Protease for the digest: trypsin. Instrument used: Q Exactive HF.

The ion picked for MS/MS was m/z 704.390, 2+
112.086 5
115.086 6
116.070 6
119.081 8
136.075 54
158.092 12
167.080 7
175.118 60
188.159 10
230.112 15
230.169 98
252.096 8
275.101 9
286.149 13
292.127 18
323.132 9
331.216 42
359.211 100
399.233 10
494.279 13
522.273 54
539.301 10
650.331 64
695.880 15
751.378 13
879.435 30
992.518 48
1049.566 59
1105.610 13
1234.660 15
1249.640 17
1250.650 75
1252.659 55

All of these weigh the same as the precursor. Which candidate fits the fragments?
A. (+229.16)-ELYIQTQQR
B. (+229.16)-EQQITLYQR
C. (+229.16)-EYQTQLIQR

Answer: C, (+229.16)-EYQTQLIQR.

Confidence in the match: confident
Peak assignments: b1 at 359.211 | cleaved tag at 230.169 | b3 at 650.331 | y1 at 175.118 | y8 at 1049.566 | b2 at 522.273 | imm Y at 136.075 | b6 at 992.518 | a1 at 331.216 | b5 at 879.435 | int YQ at 292.127 | int QT at 230.112 | parent-NH3++ at 695.880 | b4 at 751.378 | y2-NH3 at 286.149 | a2 at 494.279 | b7 at 1105.610 | y1-NH3 at 158.092 | y3-NH3 at 399.233 | imm R-NH3 at 112.086